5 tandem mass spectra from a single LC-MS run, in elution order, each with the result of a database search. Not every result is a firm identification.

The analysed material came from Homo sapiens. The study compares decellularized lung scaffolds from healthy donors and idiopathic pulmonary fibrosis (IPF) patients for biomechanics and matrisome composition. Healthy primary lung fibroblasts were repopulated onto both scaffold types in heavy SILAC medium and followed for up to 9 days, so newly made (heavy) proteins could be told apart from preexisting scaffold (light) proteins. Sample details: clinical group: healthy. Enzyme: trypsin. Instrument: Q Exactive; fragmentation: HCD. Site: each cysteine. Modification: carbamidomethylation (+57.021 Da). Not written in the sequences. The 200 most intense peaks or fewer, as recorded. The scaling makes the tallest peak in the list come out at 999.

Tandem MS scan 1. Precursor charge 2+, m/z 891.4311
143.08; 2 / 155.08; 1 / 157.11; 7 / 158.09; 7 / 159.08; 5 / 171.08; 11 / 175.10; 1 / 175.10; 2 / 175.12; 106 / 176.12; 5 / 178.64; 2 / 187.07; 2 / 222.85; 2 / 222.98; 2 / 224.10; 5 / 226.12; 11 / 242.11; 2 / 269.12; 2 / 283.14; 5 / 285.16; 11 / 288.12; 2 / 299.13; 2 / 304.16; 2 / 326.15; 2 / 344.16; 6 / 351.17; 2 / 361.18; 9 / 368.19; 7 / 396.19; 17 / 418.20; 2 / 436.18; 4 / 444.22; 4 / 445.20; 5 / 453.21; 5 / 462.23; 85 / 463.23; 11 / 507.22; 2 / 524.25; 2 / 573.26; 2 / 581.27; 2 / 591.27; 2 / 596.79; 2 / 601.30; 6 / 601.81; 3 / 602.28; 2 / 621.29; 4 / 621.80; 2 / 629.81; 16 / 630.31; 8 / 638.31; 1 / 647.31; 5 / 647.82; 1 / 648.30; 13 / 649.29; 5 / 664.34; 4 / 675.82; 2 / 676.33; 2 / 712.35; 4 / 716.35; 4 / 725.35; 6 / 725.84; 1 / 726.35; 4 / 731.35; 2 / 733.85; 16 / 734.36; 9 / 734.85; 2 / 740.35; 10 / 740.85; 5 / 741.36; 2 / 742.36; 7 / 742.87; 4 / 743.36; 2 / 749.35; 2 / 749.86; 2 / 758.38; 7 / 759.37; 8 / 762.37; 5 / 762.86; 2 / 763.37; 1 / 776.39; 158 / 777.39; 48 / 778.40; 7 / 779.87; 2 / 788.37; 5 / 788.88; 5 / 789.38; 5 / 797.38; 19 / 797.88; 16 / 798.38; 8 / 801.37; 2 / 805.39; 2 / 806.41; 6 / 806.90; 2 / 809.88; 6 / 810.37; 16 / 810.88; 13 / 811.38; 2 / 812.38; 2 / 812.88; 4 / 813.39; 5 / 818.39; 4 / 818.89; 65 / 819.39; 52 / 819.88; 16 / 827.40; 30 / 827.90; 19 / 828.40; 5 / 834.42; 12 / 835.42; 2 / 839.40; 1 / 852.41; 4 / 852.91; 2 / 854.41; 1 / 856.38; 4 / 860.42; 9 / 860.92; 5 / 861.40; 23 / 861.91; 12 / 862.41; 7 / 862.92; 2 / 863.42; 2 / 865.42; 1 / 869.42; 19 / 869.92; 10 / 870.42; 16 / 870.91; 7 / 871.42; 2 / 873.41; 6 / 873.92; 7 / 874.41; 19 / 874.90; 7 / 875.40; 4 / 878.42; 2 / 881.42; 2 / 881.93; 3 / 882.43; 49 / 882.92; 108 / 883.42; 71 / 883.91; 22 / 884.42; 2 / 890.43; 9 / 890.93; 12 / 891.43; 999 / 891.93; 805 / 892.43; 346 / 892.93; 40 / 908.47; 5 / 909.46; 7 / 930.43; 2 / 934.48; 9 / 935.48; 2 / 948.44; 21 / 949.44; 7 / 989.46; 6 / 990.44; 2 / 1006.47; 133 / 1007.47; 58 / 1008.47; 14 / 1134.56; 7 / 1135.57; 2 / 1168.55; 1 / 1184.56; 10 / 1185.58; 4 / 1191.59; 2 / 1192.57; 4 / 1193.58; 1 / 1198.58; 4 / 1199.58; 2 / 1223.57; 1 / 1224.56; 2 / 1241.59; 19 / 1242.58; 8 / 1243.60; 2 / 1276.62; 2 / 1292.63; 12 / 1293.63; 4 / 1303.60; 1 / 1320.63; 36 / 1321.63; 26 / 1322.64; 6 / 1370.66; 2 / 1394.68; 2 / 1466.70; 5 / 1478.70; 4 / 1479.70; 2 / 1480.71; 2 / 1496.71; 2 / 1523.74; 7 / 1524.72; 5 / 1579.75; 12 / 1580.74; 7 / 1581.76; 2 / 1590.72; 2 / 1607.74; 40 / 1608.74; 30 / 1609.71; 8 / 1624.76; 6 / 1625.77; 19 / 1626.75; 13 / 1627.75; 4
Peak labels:
ion	m/z
y1 +R	175.12
y2 +E	304.16
y3 +G	361.18
y4 +T	462.23
y5 +E	591.27
y6 +G	648.30
y7 +K	776.39
y9 +GD	948.44
y11++ +PR	601.30
y12++ +G	629.81
y14++ +PQ	742.36
y16++ +P[+15.9949]G	827.40
b3 +GAP[+15.9949]	242.11
b4 +G	299.13
b5 +P	396.19
b6 +Q	524.25
b7 +G	581.27
b9 +PR	834.42
b11 +GD	1006.47
b12 +K	1134.56
b13 +G	1191.59
b14 +E	1320.63
b16 +TG	1478.70
b17 +E	1607.74
y1-H2O	157.11
y1-NH3	158.09
y3-NH3	344.16
y4-H2O	444.22
y4-NH3	445.20
y5-H2O	573.26
y7-H2O	758.38
y7-NH3	759.37
y8-H2O	873.41
y9-H2O	930.43
y11-NH3	1184.56
y12-NH3	1241.59
y12-NH3++	621.29
y14-NH3	1466.70
y14-NH3++	733.85
y15-NH3	1523.74
y15-NH3++	762.37
y16-H2O++	818.39
y16-NH3++	818.89
y17-NH3++	854.41
b3-H2O	224.10
b6-NH3	507.22
b10-NH3	874.41
b14-NH3	1303.60
b16-NH3++	731.35
b17-NH3	1590.72
a5	368.19
a14	1292.63
a17	1579.75
precursor-H2O++	882.43
precursor-NH3++	882.92
precursor++	891.43
int P[+15.9949]G-CO	143.08
int GP	155.08
int TG	159.08
int P[+15.9949]G	171.08
int GE	187.07
int PQ	226.12
int GPQ	283.14
int GET	288.12
int P[+15.9949]GPQG	453.21
y1 13C	176.12
y4 13C	463.23
y12-NH3++ 13C	621.80
y12++ 13C	630.31
y6 13C	649.29
y14++ 13C	742.87
y7 13C	777.39
y7 13C2	778.40
y16-NH3++ 13C	819.39
y16-NH3++ 13C2	819.88
y16++ 13C	827.90
y16++ 13C2	828.40
b10-NH3 13C	875.40
precursor-NH3++ 13C	883.42
precursor-NH3++ 13C2	883.91
precursor-NH3++ 13C3	884.42
precursor++ 13C	891.93
precursor++ 13C2	892.43
precursor++ 13C3	892.93
y9 13C	949.44
b11 13C	1007.47
b11 13C2	1008.47
y11-NH3 13C	1185.58
a14 13C	1293.63
b14 13C	1321.63
b16 13C	1479.70
b16 13C2	1480.71
b17 13C	1608.74
Proposed peptide: GAP[+15.9949]GPQGPRGDKGETGER 75%

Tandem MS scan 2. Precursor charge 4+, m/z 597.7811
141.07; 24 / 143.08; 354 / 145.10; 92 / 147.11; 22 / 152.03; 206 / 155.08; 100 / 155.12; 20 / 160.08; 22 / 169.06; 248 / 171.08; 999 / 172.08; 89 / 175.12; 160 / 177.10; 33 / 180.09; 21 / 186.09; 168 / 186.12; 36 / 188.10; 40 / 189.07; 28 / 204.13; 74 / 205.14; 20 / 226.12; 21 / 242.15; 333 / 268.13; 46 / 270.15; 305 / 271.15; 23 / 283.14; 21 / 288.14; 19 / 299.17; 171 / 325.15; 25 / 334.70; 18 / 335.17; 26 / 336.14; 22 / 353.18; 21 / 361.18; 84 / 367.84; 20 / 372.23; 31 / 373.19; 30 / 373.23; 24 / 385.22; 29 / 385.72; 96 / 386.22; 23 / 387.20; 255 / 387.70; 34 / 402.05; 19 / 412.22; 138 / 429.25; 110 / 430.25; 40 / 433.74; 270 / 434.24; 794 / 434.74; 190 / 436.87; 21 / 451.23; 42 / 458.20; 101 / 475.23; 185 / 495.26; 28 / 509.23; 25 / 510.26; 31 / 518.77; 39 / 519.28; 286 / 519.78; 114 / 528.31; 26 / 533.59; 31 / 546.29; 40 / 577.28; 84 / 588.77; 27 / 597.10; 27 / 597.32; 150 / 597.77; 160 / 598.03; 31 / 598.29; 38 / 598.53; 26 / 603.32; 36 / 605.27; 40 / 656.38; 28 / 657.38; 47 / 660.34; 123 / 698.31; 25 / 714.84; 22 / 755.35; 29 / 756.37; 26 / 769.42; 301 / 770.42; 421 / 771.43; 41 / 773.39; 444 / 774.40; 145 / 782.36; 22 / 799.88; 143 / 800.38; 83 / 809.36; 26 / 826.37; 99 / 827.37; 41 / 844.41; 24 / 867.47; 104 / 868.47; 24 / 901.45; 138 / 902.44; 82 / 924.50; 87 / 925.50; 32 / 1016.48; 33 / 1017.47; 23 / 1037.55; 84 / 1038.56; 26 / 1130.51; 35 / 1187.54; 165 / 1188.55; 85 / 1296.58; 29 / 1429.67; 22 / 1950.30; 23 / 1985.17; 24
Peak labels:
ion	m/z
y1 +R	175.12
y3 +GE	361.18
y4 +N	475.23
y5 +K	603.32
y6 +G	660.34
y7 +P[+15.9949]	773.39
y7++	387.20
y9 +GA	901.45
y9++	451.23
y10 +D	1016.48
y12 +GN	1187.54
y14++ +P[+15.9949]K	714.84
y16++ +P[+15.9949]G	799.88
y16+++	533.59
b2 +GQ	186.09
y4-NH3	458.20
b2-NH3	169.06
int P[+15.9949]GV	270.15
int GVM	288.14
int GP[+15.9949]K	299.17
int MGF	336.14
int P[+15.9949]GP[+15.9949]K	412.22
int P[+15.9949]GV 13C	271.15
y7++ 13C	387.70
y7 13C	774.40
y16++ 13C	800.38
y12 13C	1188.55
Proposed peptide: GQP[+15.9949]GVMGFP[+15.9949]GP[+15.9949]KGNDGAP[+15.9949]GKNGER 45%; GQPGVM[+15.9949]GFP[+15.9949]GP[+15.9949]KGNDGAP[+15.9949]GKNGER 25%
Positional isomers that this scan does not fully resolve.

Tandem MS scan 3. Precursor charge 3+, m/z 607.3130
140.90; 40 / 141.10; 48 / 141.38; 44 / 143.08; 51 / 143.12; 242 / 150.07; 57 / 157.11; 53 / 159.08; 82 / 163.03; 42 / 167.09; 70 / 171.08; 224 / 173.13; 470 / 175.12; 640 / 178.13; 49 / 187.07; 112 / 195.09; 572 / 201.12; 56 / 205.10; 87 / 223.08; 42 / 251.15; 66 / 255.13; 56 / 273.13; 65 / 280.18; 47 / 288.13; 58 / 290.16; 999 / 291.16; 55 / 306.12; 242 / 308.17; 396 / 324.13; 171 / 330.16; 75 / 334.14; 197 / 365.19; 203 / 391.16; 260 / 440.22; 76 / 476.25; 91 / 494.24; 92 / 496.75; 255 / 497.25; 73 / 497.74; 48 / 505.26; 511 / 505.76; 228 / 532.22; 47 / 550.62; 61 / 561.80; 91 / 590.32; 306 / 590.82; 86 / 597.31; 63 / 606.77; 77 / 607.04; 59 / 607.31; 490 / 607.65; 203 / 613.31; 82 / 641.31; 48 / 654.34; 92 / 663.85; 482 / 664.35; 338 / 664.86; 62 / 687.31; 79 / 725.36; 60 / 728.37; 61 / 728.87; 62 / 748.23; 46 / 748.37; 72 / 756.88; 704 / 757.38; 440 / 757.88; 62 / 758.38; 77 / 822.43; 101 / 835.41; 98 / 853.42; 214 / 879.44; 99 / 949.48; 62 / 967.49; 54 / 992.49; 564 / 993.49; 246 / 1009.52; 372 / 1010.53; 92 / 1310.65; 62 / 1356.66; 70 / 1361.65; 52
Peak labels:
ion	m/z
y1 +R	175.12
y10	1009.52
y10++	505.26
y11++ +L	561.80
y12++ +G	590.32
y13++ +F	663.85
y14++ +E	728.37
y15++ +G	756.88
b3 +GLH	308.17
b4 +G	365.19
b5 +E	494.24
b6 +F	641.31
y1-H2O	157.11
y5-NH3	597.31
y6-NH3	654.34
y7-NH3	725.36
y8-NH3	822.43
y9-NH3	879.44
y9-NH3++	440.22
y10-NH3	992.49
y10-NH3++	496.75
y15-NH3++	748.37
b3-H2O	290.16
a2	143.12
a3	280.18
a6	613.31
precursor+++	607.31
int P[+15.9949]G-CO	143.08
int GE-CO	159.08
int HG-CO	167.09
int P[+15.9949]G	171.08
int GE	187.07
int HG	195.09
int FG	205.10
int LH	251.15
int HGE-H2O	306.12
int HGE	324.13
int GEF	334.14
int GEFG	391.16
b3-H2O 13C	291.16
y10-NH3++ 13C	497.25
y10++ 13C	505.76
y12++ 13C	590.82
precursor+++ 13C	607.65
y13++ 13C	664.35
y13++ 13C2	664.86
y14++ 13C	728.87
y15++ 13C	757.38
y15++ 13C2	757.88
y15++ 13C3	758.38
y10 13C	1010.53
Proposed peptide: GLHGEFGLP[+15.9949]GPAGPRGER 40%

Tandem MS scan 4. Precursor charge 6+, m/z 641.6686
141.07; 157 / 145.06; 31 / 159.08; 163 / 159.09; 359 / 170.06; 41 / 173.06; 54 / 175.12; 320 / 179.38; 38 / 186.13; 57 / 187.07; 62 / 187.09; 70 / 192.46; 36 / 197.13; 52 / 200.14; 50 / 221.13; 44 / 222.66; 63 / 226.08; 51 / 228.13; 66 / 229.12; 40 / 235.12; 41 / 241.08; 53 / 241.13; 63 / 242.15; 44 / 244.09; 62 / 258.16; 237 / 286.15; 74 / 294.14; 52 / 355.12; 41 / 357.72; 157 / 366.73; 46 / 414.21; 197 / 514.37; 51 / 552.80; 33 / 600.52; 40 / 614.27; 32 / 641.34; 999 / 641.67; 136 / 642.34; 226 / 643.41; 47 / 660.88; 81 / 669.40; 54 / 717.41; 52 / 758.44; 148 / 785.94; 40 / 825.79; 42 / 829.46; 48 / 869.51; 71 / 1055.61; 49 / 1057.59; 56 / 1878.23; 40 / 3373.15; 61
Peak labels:
ion	m/z
y1 +R	175.12
y3++ +LR	222.66
y10++	660.88
y11++ +L	717.41
y12++ +H	785.94
y13++ +S	829.46
y20+++	825.79
b2 +WV	286.15
b3 +Q	414.21
y5-NH3	669.40
y7-NH3	869.51
y8-NH3	1055.61
a2	258.16
int N[+0.9840]G-CO	145.06
int GE-CO	159.08
int N[+0.9840]G	173.06
int GE	187.07
int VQ-CO	200.14
int EN-H2O	226.08
int VQ	228.13
int PH	235.12
int QL	242.15
int EN	244.09
imm W	159.09
Proposed peptide: WVQLEENLGEN[+0.9840]GAWGRPHLSHLTFWSLLELRR 70%; WVQLEEN[+0.9840]LGENGAWGRPHLSHLTFWSLLELRR 15%; WVQLEENLGENGAWGRPHLSHLTFWSLLELRR as its M+1 isotope 5%
Either deamidation, or the instrument picked a heavier isotope.
Protein's organism: Homo sapiens

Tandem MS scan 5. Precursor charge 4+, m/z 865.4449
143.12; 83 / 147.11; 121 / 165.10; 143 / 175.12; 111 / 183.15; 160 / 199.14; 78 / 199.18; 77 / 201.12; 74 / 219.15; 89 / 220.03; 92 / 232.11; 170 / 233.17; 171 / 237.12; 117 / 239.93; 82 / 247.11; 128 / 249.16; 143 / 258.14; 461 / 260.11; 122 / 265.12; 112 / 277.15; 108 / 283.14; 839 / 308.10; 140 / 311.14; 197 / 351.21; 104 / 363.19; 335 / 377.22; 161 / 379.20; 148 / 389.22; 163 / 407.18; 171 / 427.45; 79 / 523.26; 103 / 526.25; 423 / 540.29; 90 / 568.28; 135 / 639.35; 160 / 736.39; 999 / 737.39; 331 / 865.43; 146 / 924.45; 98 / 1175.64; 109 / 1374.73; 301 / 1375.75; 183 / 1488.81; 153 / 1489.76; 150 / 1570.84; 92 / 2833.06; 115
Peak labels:
ion	m/z
y1 +K	147.11
y3 +SE	363.19
y4 +Y	526.25
y6 +PI	736.39
y10++	639.35
y11 +P	1374.73
b2 +YF	311.14
b5 +SGL	568.28
y2-H2O	258.14
y13-NH3	1570.84
a2	283.14
int VV	199.14
int CV-CO	232.11
int YT-CO	237.12
int YT-H2O	247.11
int IY-CO	249.16
int CV	260.11
int YT	265.12
int IY	277.15
int FC	308.10
int PYK	389.22
int FCV	407.18
y6 13C	737.39
y11 13C	1375.75
Proposed peptide: YFSGLIYTYSGLFCVVVNPYKHLPIYSEK as its M+1 isotope 50%; YFSGLIYTYSGLFCVVVN[+0.9840]PYKHLPIYSEK 35%
Either deamidation, or the instrument picked a heavier isotope.
Protein's organism: Homo sapiens